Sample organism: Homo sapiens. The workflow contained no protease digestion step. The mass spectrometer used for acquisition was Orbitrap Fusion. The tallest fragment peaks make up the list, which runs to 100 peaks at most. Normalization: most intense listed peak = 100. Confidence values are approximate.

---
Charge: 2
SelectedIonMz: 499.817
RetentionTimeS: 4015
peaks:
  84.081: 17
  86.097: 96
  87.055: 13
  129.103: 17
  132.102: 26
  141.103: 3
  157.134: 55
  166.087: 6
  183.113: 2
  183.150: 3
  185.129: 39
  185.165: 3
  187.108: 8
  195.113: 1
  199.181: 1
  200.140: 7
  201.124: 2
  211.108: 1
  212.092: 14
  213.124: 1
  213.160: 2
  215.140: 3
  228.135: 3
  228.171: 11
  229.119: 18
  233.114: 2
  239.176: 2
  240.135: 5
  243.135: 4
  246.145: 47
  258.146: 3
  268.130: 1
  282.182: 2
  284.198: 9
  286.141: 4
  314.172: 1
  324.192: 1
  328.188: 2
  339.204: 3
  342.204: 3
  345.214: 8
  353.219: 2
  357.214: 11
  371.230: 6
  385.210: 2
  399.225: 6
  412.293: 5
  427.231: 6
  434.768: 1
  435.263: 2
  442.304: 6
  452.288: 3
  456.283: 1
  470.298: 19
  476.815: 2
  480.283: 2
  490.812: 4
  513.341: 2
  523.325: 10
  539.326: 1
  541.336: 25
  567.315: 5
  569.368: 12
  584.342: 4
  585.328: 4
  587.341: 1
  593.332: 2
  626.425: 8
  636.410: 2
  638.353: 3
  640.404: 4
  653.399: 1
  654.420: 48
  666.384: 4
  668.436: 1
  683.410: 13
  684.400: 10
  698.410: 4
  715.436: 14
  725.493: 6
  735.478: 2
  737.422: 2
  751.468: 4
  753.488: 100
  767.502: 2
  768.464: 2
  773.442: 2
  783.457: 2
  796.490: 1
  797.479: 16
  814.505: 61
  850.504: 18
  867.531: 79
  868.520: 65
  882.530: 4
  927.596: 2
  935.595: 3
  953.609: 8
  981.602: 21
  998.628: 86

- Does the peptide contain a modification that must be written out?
  None to report.

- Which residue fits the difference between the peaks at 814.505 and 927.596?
  The step is 113.091; leucine or isoleucine (L/I) has residue mass 113.084 and matches it.

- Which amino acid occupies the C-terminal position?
  Leucine or isoleucine, written L/I.

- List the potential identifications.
  AIVKEIVNI
Estimated confidence: 99%
Lower-ranked matches: -

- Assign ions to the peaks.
  immonium K-NH3 (84.081); immonium L/I (86.097); immonium N (87.055); y1 (132.102); a2 (157.134); b2 (185.129); int. IV-CO (185.165); int. IV (213.160); int. EI-CO (215.140); y2-H2O (228.135); int. VK (228.171); y2-NH3 (229.119); int. KE-H2O (240.135); int. EI (243.135); y2 (246.145); int. KE (258.146); b3 (284.198); int. EIV-H2O (324.192); y3-NH3 (328.188); int. VKE-H2O (339.204); int. EIV (342.204); y3 (345.214); int. KEI-H2O (353.219); int. VKE (357.214); int. KEI (371.230); b4 (412.293); int. IVKE (470.298); prec-H2O 2+ (490.812); a5 (513.341); b5-H2O (523.325); b5 (541.336); y5 (587.341); a6 (626.425); b6-H2O (636.410); b6 (654.420); y6-NH3 (698.410); y6 (715.436); a7 (725.493); b7-H2O (735.478); b7 (753.488); y7-H2O (796.490); y7-NH3 (797.479); y7 (814.505); b8-NH3 (850.504); b8 (867.531); y8 (927.596); prec (998.628)

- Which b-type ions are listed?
  b2, b3, b4, b5, b6, b7 and b8.